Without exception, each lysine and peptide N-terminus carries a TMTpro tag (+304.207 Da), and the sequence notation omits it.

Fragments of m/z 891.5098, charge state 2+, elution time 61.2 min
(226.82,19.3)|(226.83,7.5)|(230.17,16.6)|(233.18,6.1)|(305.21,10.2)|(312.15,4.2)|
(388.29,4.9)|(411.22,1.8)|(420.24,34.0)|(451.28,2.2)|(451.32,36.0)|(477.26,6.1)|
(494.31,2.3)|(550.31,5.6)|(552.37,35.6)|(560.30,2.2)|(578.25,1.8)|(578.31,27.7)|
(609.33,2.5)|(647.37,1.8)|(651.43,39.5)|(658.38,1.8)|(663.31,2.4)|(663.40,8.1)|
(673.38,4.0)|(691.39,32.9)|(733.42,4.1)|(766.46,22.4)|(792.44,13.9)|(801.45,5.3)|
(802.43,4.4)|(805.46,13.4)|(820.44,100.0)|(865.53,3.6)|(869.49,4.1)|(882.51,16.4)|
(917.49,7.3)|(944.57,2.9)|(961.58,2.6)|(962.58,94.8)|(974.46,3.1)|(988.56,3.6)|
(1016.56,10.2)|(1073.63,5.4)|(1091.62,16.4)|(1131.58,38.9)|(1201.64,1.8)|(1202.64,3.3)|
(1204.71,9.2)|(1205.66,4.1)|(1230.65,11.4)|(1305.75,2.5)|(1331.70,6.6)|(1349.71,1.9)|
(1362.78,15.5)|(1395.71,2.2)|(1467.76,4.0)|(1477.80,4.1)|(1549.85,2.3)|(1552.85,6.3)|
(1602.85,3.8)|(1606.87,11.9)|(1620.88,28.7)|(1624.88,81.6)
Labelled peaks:
ion	m/z
y1	451.32
y2	552.37
y3	651.43
y4	766.46
y5	865.53
y6	962.58
y7	1091.62
y8	1204.71
y9	1305.75
y10	1362.78
b1	420.24
b2	477.26
b3	578.31
b4	691.39
b5	820.44
b6	917.49
b7	1016.56
b8	1131.58
b9	1230.65
b10	1331.70
y6-18	944.57
b3-18	560.30
b4-18	673.38
a3	550.31
a4	663.40
a5	792.44
a7	988.56
prec-18^2+	882.51
int. PVD	312.15
int. PVDV	411.22
whole tag	305.21
Rank 1: DGTLEPVDVTK (99%)
Molecular formula: C66[13C]14H134N14[15N]4O26
Calculated monoisotopic mass: 1781.0068 Da
Mass error: -1.0 ppm
Intensity explained: 70%
Bonds covered: 10 of 10
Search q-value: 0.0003
From protein: Ribonucleoside-diphosphate reductase (nrdA, Q6MLM3)
Position in protein: 15-25
Taxon: Bdellovibrio bacteriovorus
Measured neutral mass: 1781.005 Da
Order taken from the database: none

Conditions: The origin of the sample is Bdellovibrio bacteriovorus HD100. Sample details: strain: HD100 and K-12 MG1655; material: cell pellet; genotype: wild type; medium: Ca/HEPES buffer. Enzyme: trypsin. Mass spectrometer used: Orbitrap Fusion Lumos.